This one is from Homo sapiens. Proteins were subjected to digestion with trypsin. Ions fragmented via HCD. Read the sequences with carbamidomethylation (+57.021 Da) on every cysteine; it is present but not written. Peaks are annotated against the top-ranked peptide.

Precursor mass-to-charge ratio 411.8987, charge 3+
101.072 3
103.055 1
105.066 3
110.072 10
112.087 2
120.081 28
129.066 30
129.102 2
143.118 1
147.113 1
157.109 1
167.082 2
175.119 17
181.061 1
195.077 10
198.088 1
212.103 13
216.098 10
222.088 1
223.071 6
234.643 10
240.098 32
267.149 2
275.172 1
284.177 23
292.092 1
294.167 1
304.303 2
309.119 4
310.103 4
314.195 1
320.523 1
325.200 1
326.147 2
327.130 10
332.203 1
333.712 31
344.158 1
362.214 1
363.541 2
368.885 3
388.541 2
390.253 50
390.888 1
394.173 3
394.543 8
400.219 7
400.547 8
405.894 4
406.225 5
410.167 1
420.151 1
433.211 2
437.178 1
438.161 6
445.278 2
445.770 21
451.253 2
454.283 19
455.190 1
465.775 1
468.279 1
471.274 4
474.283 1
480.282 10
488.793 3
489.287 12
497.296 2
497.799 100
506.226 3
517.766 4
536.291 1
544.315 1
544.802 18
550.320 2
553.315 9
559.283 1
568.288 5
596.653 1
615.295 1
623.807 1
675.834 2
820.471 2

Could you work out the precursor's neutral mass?
1232.674 Da, the result of (m/z minus 1.00728) times 3.

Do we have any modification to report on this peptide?
Yes, it is modified: cyclisation to pyroglutamate on the N-terminus.

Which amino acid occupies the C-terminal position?
R = arginine.

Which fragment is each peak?
175.119 = y1, 468.279 = y3, 234.643 = y3 2+, 284.177 = y4 2+, 333.712 = y5 2+, 390.253 = y6 2+, 454.283 = y7 2+, 497.799 = y8 2+, 332.203 = y8 3+, 240.098 = b2, 327.130 = b3, 455.190 = b4, 157.109 = y1-H2O, 314.195 = y2-NH3, 451.253 = y3-NH3, 550.320 = y4-NH3, 325.200 = y5-NH3 2+, 445.770 = y7-NH3 2+, 488.793 = y8-H2O 2+, 489.287 = y8-NH3 2+, 553.315 = y9-NH3 2+, 222.088 = b2-H2O, 223.071 = b2-NH3, 309.119 = b3-H2O, 310.103 = b3-NH3, 437.178 = b4-H2O, 438.161 = b4-NH3, 212.103 = a2, 405.894 = prec-H2O 3+, 406.225 = prec-NH3 3+, 198.088 = internal QS-H2O, 216.098 = internal QS, 294.167 = internal HR, 326.147 = internal QSQ-H2O, 344.158 = internal QSQ, 101.072 = imm Q, 110.072 = imm H, 112.087 = imm R-NH3

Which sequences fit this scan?
[Gln->pyro-Glu]-QQSQLVVHRR, firm, 99%